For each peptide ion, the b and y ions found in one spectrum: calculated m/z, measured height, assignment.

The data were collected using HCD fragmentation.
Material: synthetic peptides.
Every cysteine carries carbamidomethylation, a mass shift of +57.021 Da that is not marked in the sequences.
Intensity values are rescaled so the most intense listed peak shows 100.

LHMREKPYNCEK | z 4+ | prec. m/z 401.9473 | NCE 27
147.113[4] (y1+); 218.597[1] (y3++); 251.150[7] (b2+); 269.650[1] (b4++); 276.155[1] (y2+)
352.520[1] (b8+++); 382.191[1] (b3+); 390.534[1] (b9+++); 398.218[2] (b6++); 405.676[4] (y6++)
408.533[1] (y9+++); 436.186[7] (y3+); 443.878[1] (b10+++); 452.213[28] (y10+++); 469.724[1] (y7++)
486.892[1] (b11+++); 497.899[100] (y11+++); 528.276[3] (b8++); 534.245[1] (y8++); 538.292[1] (b4+)
550.229[5] (y4+); 585.298[2] (b9++); 612.296[1] (y9++); 665.313[2] (b10++); 677.816[3] (y10++)
713.292[2] (y5+); 795.429[1] (b6+); 810.345[3] (y6+)

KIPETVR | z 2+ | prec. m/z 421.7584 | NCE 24
175.119[1] (y1+); 242.186[12] (b2+); 274.187[1] (y2+); 301.169[24] (y5++); 339.239[1] (b3+)
357.711[2] (y6++); 375.235[2] (y3+); 468.282[1] (b4+); 504.278[1] (y4+); 601.330[100] (y5+)
668.398[1] (b6+); 714.414[6] (y6+)

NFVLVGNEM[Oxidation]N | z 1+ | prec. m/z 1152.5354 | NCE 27
133.061[2] (y1+); 262.119[29] (b2+); 280.096[30] (y2+); 361.187[100] (b3+); 409.139[15] (y3+)
474.271[79] (b4+); 523.182[13] (y4+); 573.340[22] (b5+); 580.203[38] (y5+); 630.361[6] (b6+)
679.272[42] (y6+); 744.404[3] (b7+); 792.356[31] (y7+); 873.446[13] (b8+); 891.424[6] (y8+)
1020.482[2] (b9+); 1038.492[1] (y9+)

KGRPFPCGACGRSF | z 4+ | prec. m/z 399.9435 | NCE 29
166.086[14] (y1+); 253.118[3] (y2+); 293.677[7] (b5++); 313.639[20] (y5++); 342.203[9] (b6++)
349.158[2] (y6++); 409.219[3] (y3+); 422.218[11] (b7++); 450.729[100] (b8++); 466.241[63] (y4+)
486.248[33] (b9++); 586.346[5] (b5+); 626.271[99] (y5+); 628.271[5] (y11++); 697.309[4] (y6+)
754.330[1] (y7+); 900.451[2] (b8+)

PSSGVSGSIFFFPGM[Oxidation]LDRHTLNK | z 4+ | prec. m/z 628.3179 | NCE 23
147.113[4] (y1+); 185.092[3] (b2+); 261.156[5] (y2+); 428.214[8] (b5+); 433.228[11] (y11+++)
482.250[10] (y12+++); 515.246[6] (b6+); 531.273[9] (y13+++); 580.296[26] (y14+++); 600.811[7] (y10++)
649.338[100] (y11++); 659.299[27] (b8+); 722.872[62] (y12++); 772.384[32] (b9+); 796.406[75] (y13++)
869.940[60] (y14++); 919.452[14] (b10+); 926.482[4] (y15++); 1066.520[6] (b11+)

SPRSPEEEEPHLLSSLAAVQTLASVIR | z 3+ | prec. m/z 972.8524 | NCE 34
175.119[26] (y1+); 185.092[7] (b2+); 474.303[5] (y4+); 521.228[12] (b9++); 545.341[7] (y5+)
569.754[8] (b10++); 638.284[100] (b11++); 694.826[34] (b12++); 751.368[30] (b13++); 759.472[12] (y7+)
783.363[7] (b7+); 794.884[11] (b14++); 838.400[12] (b15++); 887.531[25] (y8+); 894.942[7] (b16++)
912.406[16] (b8+); 930.460[17] (b17++); 965.979[10] (b18++); 986.599[25] (y9+); 1015.513[11] (b19++)
1041.448[47] (b9+); 1057.636[30] (y10+); 1128.674[41] (y11+); 1241.758[11] (y12+); 1328.790[15] (y13+)
1415.822[32] (y14+); 1528.906[26] (y15+); 1641.990[6] (y16+)

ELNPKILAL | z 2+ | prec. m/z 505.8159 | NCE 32
132.102[100] (y1+); 203.139[58] (y2+); 243.134[24] (b2+); 316.223[2] (y3+); 327.731[7] (y6++)
357.177[7] (b3+); 429.307[2] (y4+); 557.402[8] (y5+); 582.325[4] (b5+); 654.455[54] (y6+)
695.409[25] (b6+); 768.498[15] (y7+); 808.493[20] (b7+); 879.530[11] (b8+)

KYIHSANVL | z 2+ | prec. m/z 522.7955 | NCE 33
132.102[39] (y1+); 231.170[21] (y2+); 271.658[3] (b4++); 292.166[4] (b2+); 315.174[3] (b5++)
350.692[14] (b6++); 405.250[8] (b3+); 407.714[100] (b7++); 457.248[73] (b8++); 542.309[19] (b4+)
629.341[8] (b5+); 640.341[12] (y6+); 700.378[13] (b6+); 753.425[4] (y7+); 814.421[91] (b7+)
913.489[31] (b8+); 916.489[6] (y8+)

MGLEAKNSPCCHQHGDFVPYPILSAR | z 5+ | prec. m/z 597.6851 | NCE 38
175.119[21] (y1+); 189.069[15] (b2+); 223.640[1] (y4++); 246.156[4] (y2+); 302.153[10] (b3+)
328.708[26] (y6++); 333.188[27] (y3+); 416.205[1] (b8++); 431.196[6] (b4+); 446.272[100] (y4+)
502.233[4] (b5+); 559.356[40] (y5+); 569.910[1] (b15+++); 608.252[41] (b16+++); 630.328[2] (b6+)
656.409[87] (y6+); 657.275[13] (b17+++); 744.371[2] (b7+); 757.321[2] (b13++); 819.472[3] (y7+)
825.850[3] (b14++); 831.403[4] (b8+); 854.361[2] (b15++); 911.875[18] (b16++); 916.525[6] (y8+)
985.409[15] (b17++); 1034.943[9] (b18++); 1385.576[1] (b12+); 1513.635[1] (b13+)